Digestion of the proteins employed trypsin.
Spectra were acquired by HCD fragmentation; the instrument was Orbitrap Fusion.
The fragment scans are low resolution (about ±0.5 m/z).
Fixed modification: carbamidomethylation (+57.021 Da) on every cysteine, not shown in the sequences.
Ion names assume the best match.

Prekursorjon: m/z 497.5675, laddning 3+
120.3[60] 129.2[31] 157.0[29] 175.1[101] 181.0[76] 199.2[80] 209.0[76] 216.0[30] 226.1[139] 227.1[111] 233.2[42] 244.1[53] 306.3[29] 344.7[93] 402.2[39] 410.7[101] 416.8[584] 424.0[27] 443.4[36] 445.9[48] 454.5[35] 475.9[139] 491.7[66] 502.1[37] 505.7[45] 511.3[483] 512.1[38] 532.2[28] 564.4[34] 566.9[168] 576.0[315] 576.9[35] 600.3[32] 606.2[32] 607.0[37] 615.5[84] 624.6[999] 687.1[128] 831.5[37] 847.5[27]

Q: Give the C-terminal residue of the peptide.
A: Arginine, i.e. R.

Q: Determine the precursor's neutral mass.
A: 1489.681 Da, i.e. (m/z − 1.00728) × 3.

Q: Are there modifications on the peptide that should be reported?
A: The answer is no.

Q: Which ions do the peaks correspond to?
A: {"175.1": "y(1)", "532.2": "y(4)", "475.9": "y(7)(2+)", "511.3": "y(8)(2+)", "576.0": "y(9)(2+)", "624.6": "y(10)(2+)", "416.8": "y(10)(3+)", "244.1": "b(2)", "157.0": "y(1)-H2O", "566.9": "y(9)-H2O(2+)", "615.5": "y(10)-H2O(2+)", "410.7": "y(10)-H2O(3+)", "226.1": "b(2)-H2O", "216.0": "a(2)", "344.7": "b(6)(2+) or y(5)(2+)", "491.7": "prec-H2O(3+)"}

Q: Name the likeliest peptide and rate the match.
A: ENPEAFDRDLER (prob. 99%)

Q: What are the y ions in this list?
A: y1, y4, y7, y8, y9 and y10.

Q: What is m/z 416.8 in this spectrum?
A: m/z 416.8 is identified as y(10)(3+), representing the last 10 residues (PEAFDRDLER), charge 3+.

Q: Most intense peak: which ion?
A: At m/z 624.6: y(10)(2+), corresponding to the last 10 residues (PEAFDRDLER), charge 2+.

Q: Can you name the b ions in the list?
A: b2.